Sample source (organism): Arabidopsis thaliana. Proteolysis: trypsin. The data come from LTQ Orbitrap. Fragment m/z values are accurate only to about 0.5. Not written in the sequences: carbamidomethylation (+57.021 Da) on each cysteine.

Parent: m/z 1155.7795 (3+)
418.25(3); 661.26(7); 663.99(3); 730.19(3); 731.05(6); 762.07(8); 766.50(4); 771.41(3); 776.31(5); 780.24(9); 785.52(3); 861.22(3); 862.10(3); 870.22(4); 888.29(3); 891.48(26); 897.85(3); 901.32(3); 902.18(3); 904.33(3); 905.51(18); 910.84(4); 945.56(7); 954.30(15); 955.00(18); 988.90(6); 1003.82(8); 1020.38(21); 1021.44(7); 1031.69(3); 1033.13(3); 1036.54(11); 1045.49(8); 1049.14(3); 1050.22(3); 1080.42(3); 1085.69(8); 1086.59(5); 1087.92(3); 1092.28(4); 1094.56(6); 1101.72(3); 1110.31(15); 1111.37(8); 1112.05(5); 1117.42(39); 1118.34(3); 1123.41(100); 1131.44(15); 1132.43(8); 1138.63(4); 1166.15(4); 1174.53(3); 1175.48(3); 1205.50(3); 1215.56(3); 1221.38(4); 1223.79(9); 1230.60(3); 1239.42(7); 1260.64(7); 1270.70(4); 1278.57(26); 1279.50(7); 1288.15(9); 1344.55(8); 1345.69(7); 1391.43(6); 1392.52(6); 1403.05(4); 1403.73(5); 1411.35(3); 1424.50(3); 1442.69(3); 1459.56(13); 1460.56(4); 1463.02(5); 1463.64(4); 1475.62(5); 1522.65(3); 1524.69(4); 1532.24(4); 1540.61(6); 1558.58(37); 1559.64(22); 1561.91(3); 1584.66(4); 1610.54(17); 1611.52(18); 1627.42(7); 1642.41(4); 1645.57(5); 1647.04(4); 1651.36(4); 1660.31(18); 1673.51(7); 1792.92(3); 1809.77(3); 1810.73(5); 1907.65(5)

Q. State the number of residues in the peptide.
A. 30 residues in total.

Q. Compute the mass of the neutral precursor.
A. In daltons, 3464.317, from (m/z − 1.00728) × 3.

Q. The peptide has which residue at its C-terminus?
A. Lysine (K)

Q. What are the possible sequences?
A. STTNHPFGEDEEDVSFS[Phospho]DLEEEDDNEGDVK 98%

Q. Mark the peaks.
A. 418.25 (y(4)+) | 661.26 (y(6)+) | 776.31 (y(7)+) | 891.48 (y(8)+) | 1020.38 (y(9)+) | 1278.57 (y(11)+) | 910.84 (y(15)++) | 1907.65 (y(16)+) | 954.30 (y(16)++) | 1003.82 (y(17)++) | 1463.02 (y(25)++) | 1215.56 (b(11)+) | 1344.55 (b(12)+) | 1459.56 (b(13)+) | 1558.58 (b(14)+) | 780.24 (b(14)++) | 1645.57 (b(15)+) | 1223.79 (b(21)++) | 1288.15 (b(22)++) | 1403.05 (b(24)++) | 1524.69 (b(26)++) | 1610.54 (b(28)++) | 1660.31 (b(29)++) | 1131.44 (y(10)-H2O+) | 1809.77 (y(16)-H3PO4+) | 905.51 (y(16)-H3PO4++) | 1540.61 (b(14)-H2O+) | 988.90 (b(18)-H3PO4++) | 1045.49 (b(19)-H3PO4++) | 1110.31 (b(20)-H3PO4++) | 1174.53 (b(21)-H3PO4++) | 1411.35 (b(25)-H3PO4++) | 1475.62 (b(26)-H3PO4++) | 1117.42 (y(19)-H2O++ or y(19)-NH3++) | 1123.41 (parent-H3PO4+++) | 1021.44 (y(9)+ M+1) | 1279.50 (y(11)+ M+1) | 1460.56 (b(13)+ M+1) | 1559.64 (b(14)+ M+1)

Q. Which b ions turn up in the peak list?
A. b11, b12, b13, b14, b15, b21, b22, b24, b26, b28 and b29.

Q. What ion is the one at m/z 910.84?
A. That peak, m/z 910.84, is y(15)++: the last 15 residues (FSDLEEEDDNEGDVK), charge 2+.

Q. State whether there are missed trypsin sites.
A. Zero missed sites.